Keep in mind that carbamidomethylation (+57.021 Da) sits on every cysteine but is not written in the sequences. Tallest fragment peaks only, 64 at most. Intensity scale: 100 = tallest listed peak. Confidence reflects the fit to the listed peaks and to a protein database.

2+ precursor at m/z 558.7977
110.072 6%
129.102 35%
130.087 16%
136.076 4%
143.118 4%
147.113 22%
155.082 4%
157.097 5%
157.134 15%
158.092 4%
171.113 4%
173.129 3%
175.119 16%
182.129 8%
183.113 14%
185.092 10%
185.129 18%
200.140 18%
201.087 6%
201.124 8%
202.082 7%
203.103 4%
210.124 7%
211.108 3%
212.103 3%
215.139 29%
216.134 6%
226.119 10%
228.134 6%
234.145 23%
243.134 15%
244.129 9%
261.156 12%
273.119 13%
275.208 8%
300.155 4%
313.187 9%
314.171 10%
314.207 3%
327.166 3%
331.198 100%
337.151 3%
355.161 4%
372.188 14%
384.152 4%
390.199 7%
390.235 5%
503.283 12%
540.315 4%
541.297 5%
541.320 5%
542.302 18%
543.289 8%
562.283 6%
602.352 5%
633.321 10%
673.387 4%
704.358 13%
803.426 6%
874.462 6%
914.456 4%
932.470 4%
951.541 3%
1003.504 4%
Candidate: LESNAVIENK (confidence 0.99)
Molecular formula: C47H81N13O18; Monoisotopic mass: 1115.5823 Da; Explained intensity: 31%; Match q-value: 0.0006; Organism: Mus musculus; Order not shown by the fragments: S3-N4
Fragment ions: 129.102: y1-H2O; 130.087: y1-NH3; 147.113: y1; 215.139: a2; 243.134: b2; 244.129: y2-NH3; 261.156: y2; 273.119: SNA internal; 372.188: y3-H2O; 390.199: y3; 503.283: y4; 602.352: y5; 673.387: y6; 874.462: y8; 1003.504: y9

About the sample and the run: The sample originates from Mus musculus. AT2 cells isolated, proteins extracted by MPLEx, reduced, alkylated, trypsin digested, C18 desalted; nanoLC (70 cm C18) on Q Exactive HF-X, data-dependent HCD, label-free. The sample: strain: C57BL/6J; material: isolated lung alveolar type 2 cells; genotype: wild type (WT/CreERT). Enzymatic digestion was performed using trypsin. The fragmentation method was HCD.